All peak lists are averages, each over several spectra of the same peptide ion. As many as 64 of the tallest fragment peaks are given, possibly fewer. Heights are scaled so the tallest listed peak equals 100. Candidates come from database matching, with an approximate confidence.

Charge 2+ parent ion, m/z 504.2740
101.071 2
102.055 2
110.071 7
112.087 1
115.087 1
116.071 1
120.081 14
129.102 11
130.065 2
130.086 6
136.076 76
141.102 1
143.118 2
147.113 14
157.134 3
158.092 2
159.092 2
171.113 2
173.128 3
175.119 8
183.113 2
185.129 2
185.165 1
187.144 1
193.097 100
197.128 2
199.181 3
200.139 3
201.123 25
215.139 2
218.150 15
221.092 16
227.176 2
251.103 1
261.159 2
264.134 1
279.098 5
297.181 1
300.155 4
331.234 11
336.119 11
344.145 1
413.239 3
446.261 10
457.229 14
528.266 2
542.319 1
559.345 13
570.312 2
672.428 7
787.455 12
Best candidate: GYDILDLAK (near certain, 99%)
Cleavages seen: 7 of 8 | Protein's organism: Escherichia coli | Order not shown by the fragments: G1-Y2
Ion assignments: 147.113 y1 +K | 218.150 y2 +A | 331.234 y3 +L | 446.261 y4 +D | 559.345 y5 +L | 672.428 y6 +I | 787.455 y7 +D | 221.092 b2 +GY | 336.119 b3 +D | 129.102 y1-H2O | 130.086 y1-NH3 | 200.139 y2-H2O | 201.123 y2-NH3 | 542.319 y5-NH3 | 193.097 a2 | 157.134 int. LA-CO | 185.129 int. LA | 199.181 int. IL-CO | 227.176 int. IL | 251.103 int. YD-CO | 279.098 int. YD | 300.155 int. DLA | 413.239 int. LDLA | 457.229 int. DILD | 136.076 immonium Y

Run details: The sample analysed here came from Escherichia coli. The spectra were recorded with HCD fragmentation.